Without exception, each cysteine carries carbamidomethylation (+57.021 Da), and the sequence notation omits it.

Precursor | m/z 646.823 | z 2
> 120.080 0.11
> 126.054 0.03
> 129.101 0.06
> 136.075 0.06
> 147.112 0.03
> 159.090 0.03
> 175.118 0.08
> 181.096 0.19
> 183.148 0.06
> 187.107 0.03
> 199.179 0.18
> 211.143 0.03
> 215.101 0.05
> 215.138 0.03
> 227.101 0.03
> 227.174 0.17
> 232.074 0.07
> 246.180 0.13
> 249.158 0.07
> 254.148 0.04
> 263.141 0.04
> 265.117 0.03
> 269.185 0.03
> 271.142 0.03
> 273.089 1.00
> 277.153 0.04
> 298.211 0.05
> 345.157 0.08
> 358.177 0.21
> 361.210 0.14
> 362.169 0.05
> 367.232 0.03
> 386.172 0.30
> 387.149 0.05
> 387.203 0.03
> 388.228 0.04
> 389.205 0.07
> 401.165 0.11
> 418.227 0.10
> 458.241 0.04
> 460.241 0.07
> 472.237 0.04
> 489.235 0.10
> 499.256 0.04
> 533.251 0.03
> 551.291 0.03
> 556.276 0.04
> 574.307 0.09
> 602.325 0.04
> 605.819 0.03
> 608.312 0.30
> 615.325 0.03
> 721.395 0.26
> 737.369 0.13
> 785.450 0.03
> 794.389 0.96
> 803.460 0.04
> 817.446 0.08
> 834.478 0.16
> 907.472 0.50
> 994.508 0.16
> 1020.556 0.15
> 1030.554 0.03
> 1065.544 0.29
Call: (+27.99)-PM(+15.99)ILGYWNVR (prob. 0.85)
Molecular formula: C60H89N15O15S | Calculated mass: 1291.6383 Da | Bonds covered: 8 of 9 | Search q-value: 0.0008 | Residues the ladder does not order: N8-V9
Annotation: 126.054 (b_1+), 136.075 (immonium Y), 159.090 (immonium W), 175.118 (y_1+), 199.179 (IL-CO internal), 227.174 (IL internal), 273.089 (b_2+), 358.177 (a_3+), 386.172 (b_3+), 388.228 (y_3+), 499.256 (b_4+), 556.276 (b_5+), 574.307 (y_4+), 737.369 (y_5+), 794.389 (y_6+), 907.472 (y_7+), 1020.556 (y_8+)

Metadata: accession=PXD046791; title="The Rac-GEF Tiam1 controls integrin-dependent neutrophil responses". Species: Mus musculus. The study asks how the Rac-GEF Tiam1 controls neutrophil adhesion, migration and effector responses. Proteins binding nucleotide-free GST-Rac1-G15A were pulled down from fMLP-stimulated wild type and Tiam1 knockout mouse neutrophils and identified by mass spectrometry. The sample: material: neutrophils; treatment: fMLP; bait GST-Rac1-G15A; extract: GST-Rac1-G15A pull-down, high-pH reversed-phase fractions. Protease for the digest: trypsin. The instrument was Orbitrap Fusion Lumos, and the fragmentation method was HCD.